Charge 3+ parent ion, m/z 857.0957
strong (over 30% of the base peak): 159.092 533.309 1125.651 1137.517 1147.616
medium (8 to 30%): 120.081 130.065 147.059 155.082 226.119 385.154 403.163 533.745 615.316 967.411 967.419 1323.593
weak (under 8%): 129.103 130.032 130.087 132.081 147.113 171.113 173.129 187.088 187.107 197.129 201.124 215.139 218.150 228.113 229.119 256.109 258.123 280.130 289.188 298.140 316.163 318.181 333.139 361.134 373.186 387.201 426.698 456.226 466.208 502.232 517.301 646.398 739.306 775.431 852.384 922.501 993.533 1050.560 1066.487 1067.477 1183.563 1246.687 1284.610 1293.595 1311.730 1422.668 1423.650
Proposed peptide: HGVDTNDIDVAWVPGAFEIPFAAK, 0.75; or HGVESNDIDVAWVPGAFEIPFAAK, 0.15
The fragments do not clearly separate these candidates.
Precursor neutral mass: 2568.265 Da
Fragment annotation for the first candidate:
- imm. F, 120.081
- y1-H2O, 129.103
- y1-NH3, 130.087
- y1, 147.113
- int(PG), 155.082
- imm. W, 159.092
- int(VA), 171.113
- int(VP), 197.129
- y2-NH3, 201.124
- y2, 218.150
- int(PGA), 226.119
- int(DI), 229.119
- int(AW), 258.123
- y3, 289.188
- int(PGAF), 373.186
- int(PFAA), 387.201
- b8 2+, 426.698
- int(PGAFE), 502.232
- y5, 533.309
- b10 2+, 533.745
- int(PGAFEI), 615.316
- y6, 646.398
- b7, 739.306
- y7, 775.431
- b8, 852.384
- y8, 922.501
- b9, 967.411
- y9, 993.533
- y10, 1050.560
- b10, 1066.487
- b11, 1137.517
- y11, 1147.616
- y12, 1246.687
- b12, 1323.593
- b13, 1422.668

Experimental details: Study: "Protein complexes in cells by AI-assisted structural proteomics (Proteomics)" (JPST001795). The sample under study is from Bacillus subtilis subsp. subtilis str. 168. Conditions of this sample: strain: 168. The proteins were cleaved with trypsin. Acquisition instrument: Q Exactive.